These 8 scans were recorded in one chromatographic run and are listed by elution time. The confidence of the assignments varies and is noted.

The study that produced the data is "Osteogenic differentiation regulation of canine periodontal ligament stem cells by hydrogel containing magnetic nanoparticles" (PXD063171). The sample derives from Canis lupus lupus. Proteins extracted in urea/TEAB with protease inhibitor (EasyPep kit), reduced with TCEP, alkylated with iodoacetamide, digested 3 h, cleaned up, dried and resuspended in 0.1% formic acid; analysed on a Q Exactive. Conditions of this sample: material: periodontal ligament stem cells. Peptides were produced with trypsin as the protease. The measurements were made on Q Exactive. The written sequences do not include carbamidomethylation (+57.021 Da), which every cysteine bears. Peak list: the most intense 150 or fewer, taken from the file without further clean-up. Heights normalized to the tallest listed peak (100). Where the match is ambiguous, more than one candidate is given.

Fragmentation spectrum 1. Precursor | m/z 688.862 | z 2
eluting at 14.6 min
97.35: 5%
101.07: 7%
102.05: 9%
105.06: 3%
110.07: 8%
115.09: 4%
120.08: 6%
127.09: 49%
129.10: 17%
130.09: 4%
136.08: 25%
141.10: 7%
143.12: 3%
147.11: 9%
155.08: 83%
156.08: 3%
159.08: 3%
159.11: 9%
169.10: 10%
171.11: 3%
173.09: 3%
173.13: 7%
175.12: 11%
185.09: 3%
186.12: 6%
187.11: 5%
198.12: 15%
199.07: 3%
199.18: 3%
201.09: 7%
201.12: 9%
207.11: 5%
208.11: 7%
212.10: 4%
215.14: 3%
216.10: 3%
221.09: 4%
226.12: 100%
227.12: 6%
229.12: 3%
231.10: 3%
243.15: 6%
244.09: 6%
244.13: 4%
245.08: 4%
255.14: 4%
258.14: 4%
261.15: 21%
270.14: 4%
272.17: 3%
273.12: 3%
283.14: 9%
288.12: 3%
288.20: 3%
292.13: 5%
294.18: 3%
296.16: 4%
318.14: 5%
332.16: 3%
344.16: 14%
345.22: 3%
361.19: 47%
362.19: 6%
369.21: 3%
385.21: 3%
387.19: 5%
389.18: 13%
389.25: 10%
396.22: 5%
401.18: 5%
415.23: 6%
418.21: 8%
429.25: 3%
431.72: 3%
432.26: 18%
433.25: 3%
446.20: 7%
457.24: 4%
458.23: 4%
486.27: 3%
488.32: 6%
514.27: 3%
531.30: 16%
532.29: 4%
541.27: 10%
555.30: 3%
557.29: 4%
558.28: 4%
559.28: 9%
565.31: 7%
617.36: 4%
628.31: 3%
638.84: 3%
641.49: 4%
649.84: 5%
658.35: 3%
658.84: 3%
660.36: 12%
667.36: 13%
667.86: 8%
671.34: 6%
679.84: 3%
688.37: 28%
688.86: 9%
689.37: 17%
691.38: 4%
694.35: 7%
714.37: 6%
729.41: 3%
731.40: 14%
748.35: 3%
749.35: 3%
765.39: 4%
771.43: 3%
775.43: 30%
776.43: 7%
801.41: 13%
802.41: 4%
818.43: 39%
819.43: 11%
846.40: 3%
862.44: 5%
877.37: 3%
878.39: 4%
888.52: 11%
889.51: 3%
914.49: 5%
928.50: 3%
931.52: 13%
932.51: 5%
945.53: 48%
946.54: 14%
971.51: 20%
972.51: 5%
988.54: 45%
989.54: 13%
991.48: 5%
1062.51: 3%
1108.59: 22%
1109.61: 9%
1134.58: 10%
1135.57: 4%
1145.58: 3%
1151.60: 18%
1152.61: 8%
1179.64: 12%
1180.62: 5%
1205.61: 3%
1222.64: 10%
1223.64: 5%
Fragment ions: nothing assigned
First choice: no reliable match

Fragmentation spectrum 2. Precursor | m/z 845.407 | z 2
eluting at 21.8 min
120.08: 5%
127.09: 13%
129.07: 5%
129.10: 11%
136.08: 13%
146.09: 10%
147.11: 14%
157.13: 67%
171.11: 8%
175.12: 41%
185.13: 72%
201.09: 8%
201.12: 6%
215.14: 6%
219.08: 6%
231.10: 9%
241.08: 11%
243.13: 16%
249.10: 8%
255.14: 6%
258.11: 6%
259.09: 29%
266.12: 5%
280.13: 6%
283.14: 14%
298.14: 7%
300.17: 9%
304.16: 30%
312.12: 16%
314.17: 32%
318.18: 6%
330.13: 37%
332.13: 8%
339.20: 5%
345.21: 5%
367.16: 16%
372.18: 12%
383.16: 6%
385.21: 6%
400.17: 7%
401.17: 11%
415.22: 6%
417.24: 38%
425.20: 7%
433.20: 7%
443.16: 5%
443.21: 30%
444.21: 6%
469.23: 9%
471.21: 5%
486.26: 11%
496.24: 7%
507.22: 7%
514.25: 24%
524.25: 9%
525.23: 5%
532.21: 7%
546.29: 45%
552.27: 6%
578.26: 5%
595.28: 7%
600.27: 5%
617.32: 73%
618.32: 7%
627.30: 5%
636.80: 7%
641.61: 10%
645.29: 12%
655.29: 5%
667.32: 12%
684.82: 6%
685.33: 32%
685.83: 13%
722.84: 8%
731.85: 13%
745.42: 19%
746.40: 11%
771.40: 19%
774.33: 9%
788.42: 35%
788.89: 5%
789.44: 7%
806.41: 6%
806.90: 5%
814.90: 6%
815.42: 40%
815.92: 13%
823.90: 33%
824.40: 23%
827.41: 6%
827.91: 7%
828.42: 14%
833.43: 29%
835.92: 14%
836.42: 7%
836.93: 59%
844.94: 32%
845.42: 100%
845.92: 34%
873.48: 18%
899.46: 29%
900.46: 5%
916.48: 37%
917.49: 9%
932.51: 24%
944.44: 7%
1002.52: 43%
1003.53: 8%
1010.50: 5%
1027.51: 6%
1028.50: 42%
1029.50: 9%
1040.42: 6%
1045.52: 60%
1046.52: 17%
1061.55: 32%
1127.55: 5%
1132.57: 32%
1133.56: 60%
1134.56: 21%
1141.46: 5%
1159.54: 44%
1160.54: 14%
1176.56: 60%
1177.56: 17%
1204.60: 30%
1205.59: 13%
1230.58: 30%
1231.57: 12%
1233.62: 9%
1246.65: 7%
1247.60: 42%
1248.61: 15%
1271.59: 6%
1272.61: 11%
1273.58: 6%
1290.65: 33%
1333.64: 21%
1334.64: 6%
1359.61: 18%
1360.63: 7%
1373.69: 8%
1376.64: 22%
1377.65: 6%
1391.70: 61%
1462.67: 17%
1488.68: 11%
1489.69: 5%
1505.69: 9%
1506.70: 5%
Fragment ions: y1 at 175.12, y2 at 304.16, y3 at 417.24, y4 at 546.29, y5 at 617.32, y6 at 788.42, y7 at 916.48, y8 at 1045.52, y9 at 1176.56, y10 at 1247.60, y11 at 1376.64, y12 at 1505.69, b2 at 185.13, b3 at 314.17, b4 at 443.21, b5 at 514.25, b6 at 645.29, b7 at 774.33, b11 at 1273.58, y6-NH3 at 771.40, y7-NH3 at 899.46, y8-H2O at 1027.51, y8-NH3 at 1028.50, y9-NH3 at 1159.54, y10-NH3 at 1230.58, y11-NH3 at 1359.61, b4-H2O at 425.20, b5-H2O at 496.24, b12-H2O++ at 684.82, a2 at 157.13, a4 at 415.22, a5 at 486.26, int(EA) at 201.09, int(LE-CO) at 215.14, int(EE-CO) at 231.10, int(EE-H2O) at 241.08, int(LE) at 243.13, int(EQ) at 258.11, int(EE) at 259.09, int(QK(carb)) at 300.17, int(EEA-H2O) at 312.12, int(EEA) at 330.13, int(EAM) at 332.13, int(LEE) at 372.18, b4 13C at 444.21, y5 13C at 618.32, y7-NH3 13C at 900.46, y7 13C at 917.49, y8-NH3 13C at 1029.50, y8 13C at 1046.52, y9-NH3 13C at 1160.54, y9 13C at 1177.56, y10-NH3 13C at 1231.57, y10 13C at 1248.61, y11-NH3 13C at 1360.63, y11 13C at 1377.65, y12 13C at 1506.70
First choice: ALEEAMEQK(carb)AELER [fairly high]
Bonds covered: 12 of 13 | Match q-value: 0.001 | Organism: Canis lupus

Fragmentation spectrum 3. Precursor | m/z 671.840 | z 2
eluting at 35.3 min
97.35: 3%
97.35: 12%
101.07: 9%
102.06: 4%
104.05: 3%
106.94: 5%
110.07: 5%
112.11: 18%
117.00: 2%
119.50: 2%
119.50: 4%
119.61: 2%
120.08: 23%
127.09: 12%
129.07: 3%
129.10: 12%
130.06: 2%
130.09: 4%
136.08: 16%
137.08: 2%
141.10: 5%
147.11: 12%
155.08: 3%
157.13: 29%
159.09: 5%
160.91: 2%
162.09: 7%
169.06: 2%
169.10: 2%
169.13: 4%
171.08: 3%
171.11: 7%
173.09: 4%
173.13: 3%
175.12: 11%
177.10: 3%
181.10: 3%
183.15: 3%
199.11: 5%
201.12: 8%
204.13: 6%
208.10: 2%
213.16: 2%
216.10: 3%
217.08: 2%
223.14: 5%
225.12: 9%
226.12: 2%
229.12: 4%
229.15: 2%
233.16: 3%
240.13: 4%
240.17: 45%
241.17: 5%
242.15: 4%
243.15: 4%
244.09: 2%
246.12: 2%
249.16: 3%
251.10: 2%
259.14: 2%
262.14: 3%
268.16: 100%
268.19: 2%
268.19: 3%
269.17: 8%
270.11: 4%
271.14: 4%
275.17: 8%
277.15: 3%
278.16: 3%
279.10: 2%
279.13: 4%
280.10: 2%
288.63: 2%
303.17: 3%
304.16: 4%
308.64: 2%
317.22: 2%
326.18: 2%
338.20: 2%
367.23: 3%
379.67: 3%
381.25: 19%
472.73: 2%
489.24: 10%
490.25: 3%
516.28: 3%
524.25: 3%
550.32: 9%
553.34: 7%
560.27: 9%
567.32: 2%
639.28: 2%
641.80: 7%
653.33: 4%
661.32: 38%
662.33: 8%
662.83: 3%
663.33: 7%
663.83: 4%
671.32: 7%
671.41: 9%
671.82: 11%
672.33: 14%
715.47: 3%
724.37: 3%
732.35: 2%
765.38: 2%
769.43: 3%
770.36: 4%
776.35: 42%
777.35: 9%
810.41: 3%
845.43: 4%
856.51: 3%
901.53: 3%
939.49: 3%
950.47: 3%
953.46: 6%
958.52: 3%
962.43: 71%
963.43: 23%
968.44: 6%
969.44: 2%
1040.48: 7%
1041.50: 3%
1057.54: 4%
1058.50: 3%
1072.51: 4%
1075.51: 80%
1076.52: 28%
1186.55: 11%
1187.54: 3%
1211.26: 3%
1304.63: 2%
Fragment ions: y1 at 175.12, y2 at 304.16, y4 at 489.24, y5 at 560.27, y6 at 661.32, y7 at 776.35, y8 at 962.43, y9 at 1075.51, b2 at 268.16, b3 at 381.25, b4 at 567.32, y10-NH3 at 1186.55, a1 at 112.11, a2 at 240.17, int(AG) at 129.07, int(TA-H2O) at 155.08, int(TA) at 173.09, int(DT) at 217.08, int(QI) at 242.15, imm Q at 101.07, imm E at 102.06, imm W at 159.09, a2 13C at 241.17, b2 13C at 269.17, y4 13C at 490.25, y6 13C at 662.33, y7 13C at 777.35, y8 13C at 963.43, y9 13C at 1076.52
First choice: (+26)-LQIWDTAGQER [fairly high]
Bonds covered: 8 of 10 | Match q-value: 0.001

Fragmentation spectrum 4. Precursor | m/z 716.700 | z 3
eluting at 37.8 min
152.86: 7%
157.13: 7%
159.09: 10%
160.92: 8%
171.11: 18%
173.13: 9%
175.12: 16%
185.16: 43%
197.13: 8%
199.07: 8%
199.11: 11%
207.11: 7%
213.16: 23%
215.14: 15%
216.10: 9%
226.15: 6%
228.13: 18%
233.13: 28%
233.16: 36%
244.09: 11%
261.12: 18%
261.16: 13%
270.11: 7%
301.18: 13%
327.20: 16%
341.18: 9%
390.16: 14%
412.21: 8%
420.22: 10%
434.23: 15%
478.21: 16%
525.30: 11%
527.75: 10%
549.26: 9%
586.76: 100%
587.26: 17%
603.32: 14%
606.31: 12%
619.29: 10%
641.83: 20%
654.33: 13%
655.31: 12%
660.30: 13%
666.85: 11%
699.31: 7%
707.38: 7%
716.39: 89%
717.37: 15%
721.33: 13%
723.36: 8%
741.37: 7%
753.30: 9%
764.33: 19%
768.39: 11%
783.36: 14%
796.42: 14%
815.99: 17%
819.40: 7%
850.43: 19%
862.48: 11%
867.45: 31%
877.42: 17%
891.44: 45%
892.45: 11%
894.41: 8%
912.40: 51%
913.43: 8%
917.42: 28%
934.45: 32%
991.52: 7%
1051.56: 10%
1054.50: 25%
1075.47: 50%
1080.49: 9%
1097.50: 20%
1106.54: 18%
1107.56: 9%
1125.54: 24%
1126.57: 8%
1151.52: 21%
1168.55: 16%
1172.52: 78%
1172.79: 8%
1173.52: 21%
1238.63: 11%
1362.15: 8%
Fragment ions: y4 at 478.21, y6 at 764.33, y7 at 877.42, y8 at 934.45, y9 at 1097.50, y9++ at 549.26, y10 at 1168.55, b2 at 213.16, b3 at 327.20, b8 at 796.42, b9 at 867.45, b11 at 1051.56, y8-NH3 at 917.42, y9-NH3 at 1080.49, y10-NH3 at 1151.52, b7-H2O at 707.38, b9-NH3 at 850.43, a2 at 185.16, int(PTAA) at 341.18, int(PTAAAL) at 525.30
First choice: VINEPTAAALAYGLDK(carb)SEDK [fairly high]; alternatively VINEPTAAALAYGLDKSEDK(carb) [very low]
Too few site-determining ions to place the modification firmly.
Bonds covered: 10 of 19 | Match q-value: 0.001

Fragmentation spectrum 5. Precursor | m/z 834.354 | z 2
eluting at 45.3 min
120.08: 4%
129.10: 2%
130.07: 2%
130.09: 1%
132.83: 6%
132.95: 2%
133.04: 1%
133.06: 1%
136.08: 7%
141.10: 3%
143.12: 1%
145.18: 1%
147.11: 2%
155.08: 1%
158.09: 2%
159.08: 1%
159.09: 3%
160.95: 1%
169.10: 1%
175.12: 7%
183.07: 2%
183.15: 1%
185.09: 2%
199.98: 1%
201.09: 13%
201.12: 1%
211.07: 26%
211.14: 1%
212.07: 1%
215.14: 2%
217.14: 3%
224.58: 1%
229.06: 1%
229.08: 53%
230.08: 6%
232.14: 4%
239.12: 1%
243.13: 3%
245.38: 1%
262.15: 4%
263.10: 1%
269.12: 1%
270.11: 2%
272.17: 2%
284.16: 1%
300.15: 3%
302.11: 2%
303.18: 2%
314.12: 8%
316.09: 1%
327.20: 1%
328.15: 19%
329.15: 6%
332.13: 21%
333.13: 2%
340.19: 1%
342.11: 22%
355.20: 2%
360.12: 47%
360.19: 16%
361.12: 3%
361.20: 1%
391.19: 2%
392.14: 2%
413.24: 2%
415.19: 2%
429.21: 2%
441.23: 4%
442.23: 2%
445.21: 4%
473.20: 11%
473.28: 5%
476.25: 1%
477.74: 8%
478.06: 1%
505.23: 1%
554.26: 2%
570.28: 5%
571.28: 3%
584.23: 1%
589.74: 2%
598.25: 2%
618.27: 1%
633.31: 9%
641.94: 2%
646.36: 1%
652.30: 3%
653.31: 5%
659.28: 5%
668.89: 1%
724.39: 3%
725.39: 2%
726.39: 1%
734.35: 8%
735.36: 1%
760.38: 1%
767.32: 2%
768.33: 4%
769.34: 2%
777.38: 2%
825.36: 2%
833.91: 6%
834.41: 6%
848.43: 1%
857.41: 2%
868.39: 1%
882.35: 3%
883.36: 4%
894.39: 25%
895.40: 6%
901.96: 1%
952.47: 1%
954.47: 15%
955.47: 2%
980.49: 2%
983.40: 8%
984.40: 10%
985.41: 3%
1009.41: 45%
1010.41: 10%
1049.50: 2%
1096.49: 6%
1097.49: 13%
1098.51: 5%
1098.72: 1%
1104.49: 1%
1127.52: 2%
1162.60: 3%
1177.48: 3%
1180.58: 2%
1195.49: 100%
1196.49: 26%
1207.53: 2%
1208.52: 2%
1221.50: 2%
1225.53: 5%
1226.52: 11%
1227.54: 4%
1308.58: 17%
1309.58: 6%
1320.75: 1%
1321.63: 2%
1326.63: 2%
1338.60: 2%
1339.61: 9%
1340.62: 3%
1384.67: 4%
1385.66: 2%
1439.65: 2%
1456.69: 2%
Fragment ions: y1 at 175.12, y2 at 232.14, y3 at 303.18, y4 at 360.19, y5 at 473.28, y6 at 633.31, y7 at 734.35, y8 at 894.39, y9 at 1009.41, y10 at 1195.49, y10++ at 598.25, y11 at 1308.58, b2 at 229.08, b3 at 360.12, b4 at 473.20, b5 at 659.28, y1-NH3 at 158.09, y10-H2O at 1177.48, y10-NH3++ at 589.74, b2-H2O at 211.07, b3-H2O at 342.11, a2 at 201.09, a3 at 332.13, a4 at 445.21, int(WD) at 302.11, imm C(cam) at 133.04, imm W at 159.09, b2-H2O 13C at 212.07, b2 13C at 230.08, a3 13C at 333.13, b3 13C at 361.12, y4 13C at 361.20, y7 13C at 735.36, y9 13C at 1010.41, y10 13C at 1196.49, y11 13C at 1309.58
First choice: (+26)-DSMIWDCTCIGAGR [fairly high]
Bonds covered: 12 of 13 | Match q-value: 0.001

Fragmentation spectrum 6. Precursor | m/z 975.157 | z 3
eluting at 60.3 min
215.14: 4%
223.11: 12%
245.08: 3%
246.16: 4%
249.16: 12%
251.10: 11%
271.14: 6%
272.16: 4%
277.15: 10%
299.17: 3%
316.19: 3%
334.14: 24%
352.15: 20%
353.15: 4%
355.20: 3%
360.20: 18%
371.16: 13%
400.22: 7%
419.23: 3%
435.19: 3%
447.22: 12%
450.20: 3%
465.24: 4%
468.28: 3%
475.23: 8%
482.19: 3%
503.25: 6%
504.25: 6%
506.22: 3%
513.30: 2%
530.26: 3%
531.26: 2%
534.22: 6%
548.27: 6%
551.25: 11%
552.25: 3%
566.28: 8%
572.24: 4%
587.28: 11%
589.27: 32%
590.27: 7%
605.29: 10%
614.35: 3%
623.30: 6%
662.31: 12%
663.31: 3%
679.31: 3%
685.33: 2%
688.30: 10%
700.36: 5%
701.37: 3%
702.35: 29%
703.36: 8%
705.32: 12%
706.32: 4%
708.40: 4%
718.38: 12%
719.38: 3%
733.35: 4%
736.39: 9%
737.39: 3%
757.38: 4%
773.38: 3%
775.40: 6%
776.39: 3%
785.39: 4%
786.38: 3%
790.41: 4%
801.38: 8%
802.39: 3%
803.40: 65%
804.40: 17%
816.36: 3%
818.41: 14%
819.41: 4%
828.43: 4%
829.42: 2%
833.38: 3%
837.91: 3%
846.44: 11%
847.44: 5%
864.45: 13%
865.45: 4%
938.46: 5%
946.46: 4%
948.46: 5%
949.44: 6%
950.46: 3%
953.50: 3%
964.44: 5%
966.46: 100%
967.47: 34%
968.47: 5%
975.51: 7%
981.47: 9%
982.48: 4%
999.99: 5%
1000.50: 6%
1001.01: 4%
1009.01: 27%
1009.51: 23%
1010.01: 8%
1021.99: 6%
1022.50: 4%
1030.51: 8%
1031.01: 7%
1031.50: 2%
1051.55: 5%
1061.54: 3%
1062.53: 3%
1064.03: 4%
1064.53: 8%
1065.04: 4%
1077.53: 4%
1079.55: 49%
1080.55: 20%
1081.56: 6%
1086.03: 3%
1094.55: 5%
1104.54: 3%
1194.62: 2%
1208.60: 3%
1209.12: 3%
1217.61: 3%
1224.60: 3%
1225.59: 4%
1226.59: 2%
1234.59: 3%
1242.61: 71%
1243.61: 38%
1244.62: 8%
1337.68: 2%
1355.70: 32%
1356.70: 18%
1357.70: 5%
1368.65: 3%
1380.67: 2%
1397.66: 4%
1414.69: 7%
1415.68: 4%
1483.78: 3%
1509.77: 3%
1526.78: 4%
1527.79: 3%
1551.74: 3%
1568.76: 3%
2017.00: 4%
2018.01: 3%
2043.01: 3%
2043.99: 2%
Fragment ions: y2 at 246.16, y3 at 360.20, y4 at 475.23, y5 at 589.27, y6 at 702.35, y7 at 803.40, y8 at 966.46, y9 at 1079.55, y10 at 1242.61, y11 at 1355.70, y17++ at 1030.51, b2 at 251.10, b3 at 352.15, b4 at 465.24, b5 at 566.28, b6 at 623.30, b7 at 736.39, b8 at 864.45, b12 at 1234.59, b13 at 1397.66, b14 at 1568.76, y5-NH3 at 572.24, y7-H2O at 785.39, y7-NH3 at 786.38, y8-H2O at 948.46, y8-NH3 at 949.44, y9-H2O at 1061.54, y9-NH3 at 1062.53, y10-H2O at 1224.60, y10-NH3 at 1225.59, y11-H2O at 1337.68, y12-NH3 at 1509.77, y17-NH3++ at 1021.99, b3-H2O at 334.14, b4-H2O at 447.22, b5-H2O at 548.27, b6-H2O at 605.29, b7-H2O at 718.38, b8-H2O at 846.44, b14-NH3 at 1551.74, a2 at 223.11, a7 at 708.40, int(TI) at 215.14, int(IY-CO) at 249.16, int(ITG) at 272.16, int(IY) at 277.15, int(GLQ) at 299.17, int(TIT) at 316.19, int(PGTD) at 371.16, int(TGLQ) at 400.22, int(DYK(carb)) at 450.20, int(PGTDY) at 534.22, int(TDYK(carb)) at 551.25, int(PGTDYK(carb)) at 705.32, b3 13C at 353.15, int(TDYK(carb)) 13C at 552.25, y5 13C at 590.27, y6 13C at 703.36, int(PGTDYK(carb)) 13C at 706.32, b7-H2O 13C at 719.38, b7 13C at 737.39, y7 13C at 804.40, b8-H2O 13C at 847.44, b8 13C at 865.45, y8 13C at 967.47, y8 13C2 at 968.47, y17-NH3++ 13C at 1022.50, y17++ 13C at 1031.01, y9 13C at 1080.55, y9 13C2 at 1081.56, y10-NH3 13C at 1226.59, y10 13C at 1243.61, y10 13C2 at 1244.62, y11 13C at 1356.70, y11 13C2 at 1357.70
First choice: SYTITGLQPGTDYK(carb)IYLYTLNDNAR [fairly high]
Bonds covered: 19 of 24 | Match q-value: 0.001

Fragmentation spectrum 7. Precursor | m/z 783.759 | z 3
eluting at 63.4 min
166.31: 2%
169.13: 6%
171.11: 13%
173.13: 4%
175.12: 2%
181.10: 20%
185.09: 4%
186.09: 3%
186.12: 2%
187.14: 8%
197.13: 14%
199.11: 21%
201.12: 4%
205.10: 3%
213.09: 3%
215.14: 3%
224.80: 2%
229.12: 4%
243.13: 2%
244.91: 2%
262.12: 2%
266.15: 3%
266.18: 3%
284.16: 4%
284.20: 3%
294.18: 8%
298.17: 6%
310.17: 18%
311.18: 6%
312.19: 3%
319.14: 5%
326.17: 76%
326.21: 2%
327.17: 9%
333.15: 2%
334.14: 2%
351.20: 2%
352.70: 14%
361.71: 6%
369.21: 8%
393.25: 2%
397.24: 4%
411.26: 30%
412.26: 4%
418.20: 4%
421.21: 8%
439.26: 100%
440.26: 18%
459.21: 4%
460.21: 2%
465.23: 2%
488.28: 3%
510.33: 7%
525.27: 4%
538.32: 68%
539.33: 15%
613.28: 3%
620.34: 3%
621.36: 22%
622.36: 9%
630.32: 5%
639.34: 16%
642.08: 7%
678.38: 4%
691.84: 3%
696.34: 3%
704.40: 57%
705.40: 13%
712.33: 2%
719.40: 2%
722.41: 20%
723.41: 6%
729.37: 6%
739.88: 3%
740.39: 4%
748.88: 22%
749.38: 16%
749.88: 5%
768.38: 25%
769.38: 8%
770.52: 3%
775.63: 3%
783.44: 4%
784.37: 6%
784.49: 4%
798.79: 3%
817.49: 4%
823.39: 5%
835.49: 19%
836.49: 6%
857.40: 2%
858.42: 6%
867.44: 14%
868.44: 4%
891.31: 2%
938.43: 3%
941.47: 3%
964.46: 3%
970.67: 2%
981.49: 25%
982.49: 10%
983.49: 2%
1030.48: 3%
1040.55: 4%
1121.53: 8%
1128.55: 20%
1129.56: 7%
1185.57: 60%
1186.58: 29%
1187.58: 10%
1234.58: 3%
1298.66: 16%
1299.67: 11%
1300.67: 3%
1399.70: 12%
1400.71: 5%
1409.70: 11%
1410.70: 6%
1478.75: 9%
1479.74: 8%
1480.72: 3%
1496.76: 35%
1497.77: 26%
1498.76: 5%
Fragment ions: y2 at 310.17, y5 at 639.34, y6 at 768.38, y7 at 867.44, y8 at 981.49, y9 at 1128.55, y10 at 1185.57, y11 at 1298.66, y12 at 1399.70, y13 at 1496.76, y13++ at 748.88, b2 at 197.13, b3 at 326.17, b4 at 439.26, b5 at 538.32, y3-H2O at 421.21, y8-NH3 at 964.46, y12-NH3++ at 691.84, y13-H2O at 1478.75, y13-H2O++ at 739.88, b6-H2O at 621.36, b7-H2O at 722.41, b8-H2O at 835.49, a2 at 169.13, a3 at 298.17, a4 at 411.26, a5 at 510.33, int(IG) at 171.11, int(VT-CO) at 173.13, int(PT-H2O) at 181.10, int(TI-CO) at 187.14, int(PT) at 199.11, int(VT) at 201.12, int(GF) at 205.10, int(TI) at 215.14, int(VE) at 229.12, int(EI) at 243.13, int(FN) at 262.12, int(TIP-H2O) at 294.18, int(TIP) at 312.19, int(GFN) at 319.14, int(PTIG) at 369.21, int(GFNV) at 418.20, int(ETVE) at 459.21, int(PTIGFN) at 630.32, y2 13C at 311.18, b3 13C at 327.17, a4 13C at 412.26, b4 13C at 440.26, int(ETVE) 13C at 460.21, b5 13C at 539.33, b6-H2O 13C at 622.36, b7-H2O 13C at 723.41, y13++ 13C at 749.38, y13++ 13C2 at 749.88, y6 13C at 769.38, b8-H2O 13C at 836.49, y7 13C at 868.44, y8 13C at 982.49, y8 13C2 at 983.49, y9 13C at 1129.56, y10 13C at 1186.58, y10 13C2 at 1187.58, y11 13C at 1299.67, y11 13C2 at 1300.67, y12 13C at 1400.71, y13-H2O 13C at 1479.74, y13 13C at 1497.77
First choice: (+26)-LGEIVTTIPTIGFNVETVEYK [fairly high]
Bonds covered: 14 of 20 | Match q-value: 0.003

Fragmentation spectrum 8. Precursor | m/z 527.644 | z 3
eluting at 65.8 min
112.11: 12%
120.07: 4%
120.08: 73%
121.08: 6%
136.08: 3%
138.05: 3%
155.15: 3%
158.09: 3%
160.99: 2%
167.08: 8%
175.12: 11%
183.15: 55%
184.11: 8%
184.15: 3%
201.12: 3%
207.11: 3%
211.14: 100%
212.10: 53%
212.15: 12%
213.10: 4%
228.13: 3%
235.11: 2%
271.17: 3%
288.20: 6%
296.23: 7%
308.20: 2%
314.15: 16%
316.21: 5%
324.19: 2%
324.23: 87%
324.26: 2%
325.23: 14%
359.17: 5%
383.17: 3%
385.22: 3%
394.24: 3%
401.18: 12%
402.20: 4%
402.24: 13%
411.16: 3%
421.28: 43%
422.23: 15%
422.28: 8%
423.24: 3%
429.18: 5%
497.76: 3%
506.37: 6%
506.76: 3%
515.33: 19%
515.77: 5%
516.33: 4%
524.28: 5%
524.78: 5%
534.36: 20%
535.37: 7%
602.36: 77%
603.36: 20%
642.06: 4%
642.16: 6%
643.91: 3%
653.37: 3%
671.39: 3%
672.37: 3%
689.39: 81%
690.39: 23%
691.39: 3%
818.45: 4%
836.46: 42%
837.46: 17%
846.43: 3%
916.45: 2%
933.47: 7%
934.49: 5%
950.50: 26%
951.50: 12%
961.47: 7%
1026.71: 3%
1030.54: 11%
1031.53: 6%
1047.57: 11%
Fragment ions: y1 at 175.12, y2 at 288.20, y3 at 402.24, y4 at 515.33, y5 at 602.36, y6 at 689.39, y7 at 836.46, y8 at 950.50, y9++ at 524.28, b2 at 211.14, b3 at 324.23, b4 at 421.28, b5 at 534.36, y1-NH3 at 158.09, y2-NH3 at 271.17, y3-NH3 at 385.22, y6-H2O at 671.39, y6-NH3 at 672.37, y7-H2O at 818.45, y8-NH3 at 933.47, y9-NH3++ at 515.77, a1 at 112.11, a2 at 183.15, a3 at 296.23, a5 at 506.37, int(PN-CO) at 184.11, int(SL) at 201.12, int(FS-CO) at 207.11, int(PN) at 212.10, int(LN) at 228.13, int(FS) at 235.11, int(PLP) at 308.20, int(PNF) at 359.17, int(SSLN) at 402.20, imm F at 120.08, imm F 13C at 121.08, a2 13C at 184.15, b2 13C at 212.15, int(PN) 13C at 213.10, b3 13C at 325.23, b4 13C at 422.28, y4 13C at 516.33, y9++ 13C at 524.78, b5 13C at 535.37, y5 13C at 603.36, y6 13C at 690.39, y6 13C2 at 691.39, y7 13C at 837.46, y8-NH3 13C at 934.49, y8 13C at 951.50
First choice: (+26)-IALPLPNFSSLNLR [fairly high]
Bonds covered: 12 of 13 | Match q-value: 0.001